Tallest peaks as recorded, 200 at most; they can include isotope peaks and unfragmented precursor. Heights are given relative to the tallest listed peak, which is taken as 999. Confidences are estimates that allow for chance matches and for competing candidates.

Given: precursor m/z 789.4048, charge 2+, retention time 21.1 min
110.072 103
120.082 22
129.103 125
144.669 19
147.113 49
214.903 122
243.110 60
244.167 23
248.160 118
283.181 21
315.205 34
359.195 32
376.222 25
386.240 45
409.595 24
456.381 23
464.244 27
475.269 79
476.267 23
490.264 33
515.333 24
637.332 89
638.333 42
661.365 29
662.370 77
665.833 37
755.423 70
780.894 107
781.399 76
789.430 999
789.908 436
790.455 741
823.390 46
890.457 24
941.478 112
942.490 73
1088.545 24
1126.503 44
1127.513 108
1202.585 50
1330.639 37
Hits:
  IKNRQDADFNQTK (0.99)
Modified residues: none
Matched intensity: 29%
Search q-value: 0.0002
Source protein: BCLAF1 and THRAP3 family member 3 (Bclaf3, A2AG58)
Protein positions: 515-527
Taxon: Mus musculus
Residues the ladder does not order: I1-D6, A7-D8
Matched peaks: 147.113 (y_1), 248.160 (y_2), 376.222 (y_3), 490.264 (y_4), 637.332 (y_5), 823.390 (y_7), 755.423 (b_6), 941.478 (b_8), 1088.545 (b_9), 1202.585 (b_10), 1330.639 (b_11), 665.833 (b_11 2+), 129.103 (y_1-H2O), 359.195 (y_3-NH3), 780.894 (precursor-NH3 2+), 243.110 (int(NQ)), 120.082 (F immonium), 638.333 (y_5 13C), 781.399 (precursor-NH3 2+ 13C), 942.490 (b_8 13C)

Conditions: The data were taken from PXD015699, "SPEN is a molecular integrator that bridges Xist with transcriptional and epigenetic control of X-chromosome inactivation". The analysed material came from Mus musculus. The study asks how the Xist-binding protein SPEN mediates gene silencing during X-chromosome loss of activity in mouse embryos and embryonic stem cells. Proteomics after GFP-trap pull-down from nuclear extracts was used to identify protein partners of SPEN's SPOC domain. Proteolysis was carried out with trypsin. Fragment spectra were generated by HCD and measured on Q Exactive HF-X.